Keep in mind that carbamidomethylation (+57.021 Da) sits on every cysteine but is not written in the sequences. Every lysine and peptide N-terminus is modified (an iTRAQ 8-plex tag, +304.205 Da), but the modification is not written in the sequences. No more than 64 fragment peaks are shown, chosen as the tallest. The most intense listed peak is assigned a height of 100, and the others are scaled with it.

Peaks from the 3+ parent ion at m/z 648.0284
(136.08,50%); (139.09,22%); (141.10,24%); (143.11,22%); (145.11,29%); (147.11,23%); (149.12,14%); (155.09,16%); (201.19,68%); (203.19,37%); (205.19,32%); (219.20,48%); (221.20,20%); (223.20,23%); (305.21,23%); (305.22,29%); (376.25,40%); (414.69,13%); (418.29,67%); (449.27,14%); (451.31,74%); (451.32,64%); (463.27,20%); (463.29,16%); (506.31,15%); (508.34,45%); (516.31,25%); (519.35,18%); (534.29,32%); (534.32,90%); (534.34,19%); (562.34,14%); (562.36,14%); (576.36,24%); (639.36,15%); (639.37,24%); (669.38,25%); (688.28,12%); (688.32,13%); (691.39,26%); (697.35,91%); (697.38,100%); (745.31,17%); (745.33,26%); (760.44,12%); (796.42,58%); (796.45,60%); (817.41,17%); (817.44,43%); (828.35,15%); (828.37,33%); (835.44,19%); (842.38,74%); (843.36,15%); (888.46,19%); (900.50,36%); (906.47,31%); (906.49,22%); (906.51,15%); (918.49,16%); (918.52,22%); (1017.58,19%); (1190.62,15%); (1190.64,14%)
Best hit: GSLEGSAVQGLMGK
P(correct): 0.99
Runners-up: none in contention
Formula: C69[13C]14H144N22[15N]2O26S
Share of listed intensity explained: 15%
Bonds covered: 9 of 13
Source protein: Laminin subunit gamma 2 (LAMC2, A0ABI7WG98)
Order taken from the database: G1-S2, G5-S6, V8-G10
Fragment ions:
(136.08,50%) n/a; (139.09,22%) n/a; (141.10,24%) n/a; (143.11,22%) n/a; (145.11,29%) n/a; (147.11,23%) n/a; (149.12,14%) n/a; (155.09,16%) n/a; (201.19,68%) n/a; (203.19,37%) n/a; (205.19,32%) n/a; (219.20,48%) n/a; (221.20,20%) n/a; (223.20,23%) n/a; (305.21,23%) n/a; (305.22,29%) n/a; (376.25,40%) n/a; (414.69,13%) n/a; (418.29,67%) n/a; (449.27,14%) b2; (451.31,74%) n/a; (451.32,64%) y1; (463.27,20%) n/a; (463.29,16%) n/a; (506.31,15%) n/a; (508.34,45%) y2; (516.31,25%) n/a; (519.35,18%) n/a; (534.29,32%) n/a; (534.32,90%) n/a; (534.34,19%) n/a; (562.34,14%) n/a; (562.36,14%) b3; (576.36,24%) n/a; (639.36,15%) n/a; (639.37,24%) y3; (669.38,25%) n/a; (688.28,12%) n/a; (688.32,13%) n/a; (691.39,26%) b4; (697.35,91%) n/a; (697.38,100%) n/a; (745.31,17%) n/a; (745.33,26%) n/a; (760.44,12%) n/a; (796.42,58%) n/a; (796.45,60%) n/a; (817.41,17%) n/a; (817.44,43%) b6-H2O; (828.35,15%) n/a; (828.37,33%) n/a; (835.44,19%) b6; (842.38,74%) n/a; (843.36,15%) n/a; (888.46,19%) b7-H2O; (900.50,36%) n/a; (906.47,31%) n/a; (906.49,22%) b7; (906.51,15%) n/a; (918.49,16%) n/a; (918.52,22%) n/a; (1017.58,19%) n/a; (1190.62,15%) n/a; (1190.64,14%) b10

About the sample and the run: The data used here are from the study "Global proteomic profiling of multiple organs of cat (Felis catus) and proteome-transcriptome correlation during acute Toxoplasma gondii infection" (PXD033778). Sample origin: Felis catus. The sample: time: 7 days post-infection. Proteolytic enzyme: trypsin. The peptides were measured on TripleTOF 5600.